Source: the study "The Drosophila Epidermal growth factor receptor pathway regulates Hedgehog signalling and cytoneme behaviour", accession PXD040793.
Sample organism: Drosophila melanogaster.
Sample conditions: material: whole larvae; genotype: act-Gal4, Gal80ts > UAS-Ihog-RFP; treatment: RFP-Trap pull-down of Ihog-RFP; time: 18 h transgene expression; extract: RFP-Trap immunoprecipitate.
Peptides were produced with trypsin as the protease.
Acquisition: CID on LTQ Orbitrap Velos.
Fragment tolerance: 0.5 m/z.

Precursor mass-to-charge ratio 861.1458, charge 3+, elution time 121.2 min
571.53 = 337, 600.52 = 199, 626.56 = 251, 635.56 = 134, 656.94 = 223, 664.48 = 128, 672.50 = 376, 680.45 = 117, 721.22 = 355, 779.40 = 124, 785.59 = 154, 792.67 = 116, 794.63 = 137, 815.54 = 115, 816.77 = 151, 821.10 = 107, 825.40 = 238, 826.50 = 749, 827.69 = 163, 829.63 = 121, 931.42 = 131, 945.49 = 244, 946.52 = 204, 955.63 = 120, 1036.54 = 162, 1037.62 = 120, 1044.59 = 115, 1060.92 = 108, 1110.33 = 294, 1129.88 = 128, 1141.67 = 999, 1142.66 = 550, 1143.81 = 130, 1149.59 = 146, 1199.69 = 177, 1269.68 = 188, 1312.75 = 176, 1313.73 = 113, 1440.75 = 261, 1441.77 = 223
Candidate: LDRPVVLNEYIQPVC[+57.0215]LPLVSTR (high, 99%)
Modifications: carbamidomethylation on C15 | Elemental formula: C116H193N31O33S | Calculated monoisotopic mass: 2580.4098 Da | Precursor error: +2.2 ppm | Cleavages seen: 11 of 21 | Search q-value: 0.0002 | Protein: Serine protease 7 (Sp7, Q9V3Z2) | Protein positions: 250-271 | Organism: Drosophila melanogaster | Observed mass: 2580.416 Da
Annotated peaks: 571.53 = y10++ | 600.52 = b10++ | 626.56 = y11-H2O++ | 635.56 = y11++ | 656.94 = b11++ | 672.50 = y6 | 680.45 = b6 | 721.22 = b12++ | 785.59 = y7 | 945.49 = y8 | 955.63 = b16++ | 1036.54 = b9 | 1037.62 = b9 iso1 | 1044.59 = y9 | 1060.92 = b18++ | 1110.33 = b19++ | 1141.67 = y10 | 1142.66 = y10 iso1 | 1199.69 = b10 | 1269.68 = y11 | 1312.75 = b11 | 1313.73 = b11 iso1 | 1440.75 = b12 | 1441.77 = b12 iso1